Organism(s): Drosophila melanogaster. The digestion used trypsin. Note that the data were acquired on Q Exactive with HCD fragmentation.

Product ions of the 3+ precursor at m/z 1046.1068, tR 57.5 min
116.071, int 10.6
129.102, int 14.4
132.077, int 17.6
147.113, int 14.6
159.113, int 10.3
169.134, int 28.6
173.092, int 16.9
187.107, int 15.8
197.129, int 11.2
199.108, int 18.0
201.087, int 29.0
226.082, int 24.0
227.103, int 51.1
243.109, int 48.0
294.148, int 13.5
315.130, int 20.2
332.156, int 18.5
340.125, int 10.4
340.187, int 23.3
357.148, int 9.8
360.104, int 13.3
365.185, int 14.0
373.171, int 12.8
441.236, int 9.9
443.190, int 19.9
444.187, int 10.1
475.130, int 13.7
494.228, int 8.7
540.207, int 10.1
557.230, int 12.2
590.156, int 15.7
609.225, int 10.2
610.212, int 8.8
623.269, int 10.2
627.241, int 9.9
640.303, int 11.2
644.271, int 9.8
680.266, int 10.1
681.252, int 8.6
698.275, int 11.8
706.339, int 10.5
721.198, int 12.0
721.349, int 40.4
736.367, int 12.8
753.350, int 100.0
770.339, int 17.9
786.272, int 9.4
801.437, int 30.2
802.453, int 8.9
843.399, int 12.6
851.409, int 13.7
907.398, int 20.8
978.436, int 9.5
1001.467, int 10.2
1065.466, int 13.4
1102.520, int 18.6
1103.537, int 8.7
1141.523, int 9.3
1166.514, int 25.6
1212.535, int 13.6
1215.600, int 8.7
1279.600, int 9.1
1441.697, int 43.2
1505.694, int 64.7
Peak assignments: 753.350 [y13 2+] | 1505.694 [y13] | 227.103 [PE internal] | 243.109 [NQ internal] | 1441.697 [y13-CH4SO] | 721.349 [y13-CH4SO 2+] | 201.087 [b2] | 169.134 [PV-CO internal] | 1166.514 [y10] | 340.187 [PEI internal] | 907.398 [y7] | 315.130 [b3] | 443.190 [b4] | 1102.520 [y10-CH4SO] | 199.108 [PE-CO internal] | 770.339 [y6] | 173.092 [a2] | 147.113 [y1] | 129.102 [y1-H2O] | 365.185 [y3] | 851.409 [y15 2+] | 475.130 [DDED internal] | 294.148 [y2] | 1065.466 [y9] | 360.104 [DDE internal] | 843.399 [y7-CH4SO] | 557.230 [b5] | 698.275 [b7-NH3] | 640.303 [y11 2+] | 197.129 [PV internal] | 706.339 [y6-CH4SO] | 623.269 [y5] | 1001.467 [y9-CH4SO] | 540.207 [b5-NH3] | 444.187 [NQNS internal] | 441.236 [PEIT internal] | 627.241 [b6-NH3] | 978.436 [y8] | 1279.600 [y11] | 1215.600 [y11-CH4SO] | 494.228 [y4]
Best hit: AENQNSAMDDEDDPVPEITSAHFEEAM[Oxidation]K
Est. probability: 0.99
Mods: oxidation on M27 | Chemical formula: C128H194N34O54S2 | Monoisotopic mass: 3135.2921 Da | Precursor mass error: +2.1 ppm | Taxon: Drosophila melanogaster